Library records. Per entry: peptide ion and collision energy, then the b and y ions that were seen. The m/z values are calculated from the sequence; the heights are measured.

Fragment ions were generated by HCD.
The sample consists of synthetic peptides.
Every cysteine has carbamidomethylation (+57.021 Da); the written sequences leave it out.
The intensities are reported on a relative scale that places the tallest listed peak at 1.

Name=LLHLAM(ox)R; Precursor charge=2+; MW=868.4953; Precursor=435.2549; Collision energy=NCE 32
│ Mass │ I(rel) │ annotation │
│ 175.12 │ 0.12 │ y1 │
│ 227.18 │ 0.05 │ b2 │
│ 322.17 │ 1.00 │ y5(2+) │
│ 364.23 │ 0.30 │ b3 │
│ 378.71 │ 0.18 │ y6(2+) │
│ 393.19 │ 0.29 │ y3 │
│ 477.32 │ 0.02 │ b4 │
│ 506.28 │ 0.39 │ y4 │
│ 548.36 │ 0.02 │ b5 │
│ 643.33 │ 0.21 │ y5 │
│ 756.42 │ 0.04 │ y6 │
$$$$

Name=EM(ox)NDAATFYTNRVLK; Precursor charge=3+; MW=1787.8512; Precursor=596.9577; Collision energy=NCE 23
│ Mass │ I(rel) │ annotation │
│ 147.11 │ 0.04 │ y1 │
│ 260.20 │ 0.01 │ y2 │
│ 277.09 │ 0.06 │ b2 │
│ 365.73 │ 0.01 │ y6(2+) │
│ 447.26 │ 0.06 │ y7(2+) │
│ 506.16 │ 0.01 │ b4 │
│ 520.80 │ 0.09 │ y8(2+) │
│ 571.32 │ 0.26 │ y9(2+) │
│ 606.84 │ 0.56 │ y10(2+) │
│ 629.41 │ 0.01 │ y5 │
│ 642.36 │ 0.50 │ y11(2+) │
│ 699.87 │ 0.30 │ y12(2+) │
│ 730.46 │ 0.04 │ y6 │
│ 756.89 │ 1.00 │ y13(2+) │
│ 830.41 │ 0.03 │ y14(2+) │
│ 893.52 │ 0.02 │ y7 │
│ 1040.59 │ 0.01 │ y8 │
│ 1141.64 │ 0.01 │ y9 │
$$$$

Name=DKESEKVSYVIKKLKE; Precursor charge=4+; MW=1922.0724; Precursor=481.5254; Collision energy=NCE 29
│ Mass │ I(rel) │ annotation │
│ 148.06 │ 0.47 │ y1 │
│ 244.13 │ 0.14 │ b2 │
│ 259.17 │ 0.07 │ y4(2+) │
│ 276.16 │ 0.12 │ y2 │
│ 323.22 │ 0.13 │ y5(2+) │
│ 359.17 │ 0.04 │ b6(2+) │
│ 373.17 │ 0.17 │ b3 │
│ 379.76 │ 0.12 │ y6(2+) │
│ 389.24 │ 0.13 │ y3 │
│ 402.92 │ 0.08 │ y10(3+) │
│ 408.71 │ 0.16 │ b7(2+) │
│ 429.29 │ 0.07 │ y7(2+) │
│ 445.62 │ 0.11 │ y11(3+) │
│ 452.22 │ 0.04 │ b8(2+) │
│ 460.20 │ 0.08 │ b4 │
│ 510.83 │ 0.15 │ y8(2+) │
│ 512.29 │ 0.07 │ b13(3+) │
│ 517.33 │ 0.32 │ y4 │
│ 517.64 │ 0.29 │ y13(3+) │
│ 533.76 │ 0.19 │ b9(2+) │
│ 549.98 │ 0.04 │ b14(3+) │
│ 554.34 │ 1.00 │ y9(2+) │
│ 560.66 │ 0.69 │ y14(3+) │
│ 583.29 │ 0.21 │ b10(2+) │
│ 589.25 │ 0.23 │ b5 │
│ 592.68 │ 0.40 │ b15(3+) │
│ 603.36 │ 0.11 │ y15(3+) │
│ 603.88 │ 0.67 │ y10(2+) │
│ 639.83 │ 0.04 │ b11(2+) │
│ 645.43 │ 0.39 │ y5 │
│ 667.92 │ 0.14 │ y11(2+) │
│ 717.34 │ 0.17 │ b6 │
│ 732.45 │ 0.02 │ y12(2+) │
│ 758.51 │ 0.15 │ y6 │
│ 775.96 │ 0.03 │ y13(2+) │
│ 816.41 │ 0.04 │ b7 │
│ 824.47 │ 0.02 │ b14(2+) │
│ 857.58 │ 0.04 │ y7 │
│ 1165.57 │ 0.03 │ b10 │
$$$$

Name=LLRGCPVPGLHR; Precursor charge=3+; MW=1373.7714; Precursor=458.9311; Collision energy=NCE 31
│ Mass │ I(rel) │ annotation │
│ 175.12 │ 0.08 │ y1 │
│ 227.18 │ 0.04 │ b2 │
│ 290.17 │ 0.15 │ y5(2+) │
│ 300.67 │ 0.07 │ b5(2+) │
│ 312.18 │ 0.02 │ y2 │
│ 349.19 │ 0.18 │ b6(2+) │
│ 383.28 │ 0.01 │ b3 │
│ 398.73 │ 0.01 │ b7(2+) │
│ 425.26 │ 0.02 │ y3 │
│ 440.30 │ 0.01 │ b4 │
│ 482.28 │ 0.10 │ y4 │
│ 574.81 │ 0.01 │ y10(2+) │
│ 579.34 │ 1.00 │ y5 │
│ 600.33 │ 0.47 │ b5 │
│ 631.35 │ 0.01 │ y11(2+) │
│ 678.40 │ 0.01 │ y6 │
│ 697.38 │ 0.01 │ b6 │
│ 775.46 │ 0.01 │ y7 │
│ 796.45 │ 0.06 │ b7 │
$$$$

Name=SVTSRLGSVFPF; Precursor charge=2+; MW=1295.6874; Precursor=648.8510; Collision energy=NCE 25
│ Mass │ I(rel) │ annotation │
│ 166.09 │ 0.02 │ y1 │
│ 187.11 │ 0.03 │ b2 │
│ 263.14 │ 0.97 │ y2 │
│ 288.16 │ 0.01 │ b3 │
│ 410.21 │ 0.16 │ y3 │
│ 444.25 │ 0.01 │ b9(2+) │
│ 509.28 │ 0.01 │ y4 │
│ 517.79 │ 0.03 │ b10(2+) │
│ 531.29 │ 0.02 │ b5 │
│ 555.80 │ 0.01 │ y10(2+) │
│ 566.31 │ 0.03 │ b11(2+) │
│ 644.37 │ 0.01 │ b6 │
│ 701.39 │ 0.03 │ b7 │
│ 766.41 │ 0.01 │ y7 │
│ 788.43 │ 0.03 │ b8 │
│ 887.49 │ 0.27 │ b9 │
│ 922.51 │ 0.01 │ y8 │
│ 1009.55 │ 0.02 │ y9 │
│ 1034.56 │ 1.00 │ b10 │
│ 1110.59 │ 0.07 │ y10 │
$$$$

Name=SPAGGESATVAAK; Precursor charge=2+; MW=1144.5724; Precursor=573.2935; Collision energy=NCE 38
│ Mass │ I(rel) │ annotation │
│ 147.11 │ 0.36 │ y1 │
│ 185.09 │ 1.00 │ b2 │
│ 218.15 │ 0.40 │ y2 │
│ 256.13 │ 0.35 │ b3 │
│ 289.19 │ 0.58 │ y3 │
│ 313.15 │ 0.11 │ b4 │
│ 370.17 │ 0.05 │ b5 │
│ 388.26 │ 0.23 │ y4 │
│ 489.30 │ 0.20 │ y5 │
│ 499.21 │ 0.12 │ b6 │
│ 529.78 │ 0.27 │ y12(2+) │
│ 560.34 │ 0.10 │ y6 │
│ 586.25 │ 0.03 │ b7 │
│ 647.37 │ 0.26 │ y7 │
│ 657.28 │ 0.05 │ b8 │
│ 758.33 │ 0.08 │ b9 │
│ 776.41 │ 0.07 │ y8 │
│ 833.44 │ 0.18 │ y9 │
│ 857.40 │ 0.02 │ b10 │
│ 890.46 │ 0.65 │ y10 │
│ 961.49 │ 0.54 │ y11 │
$$$$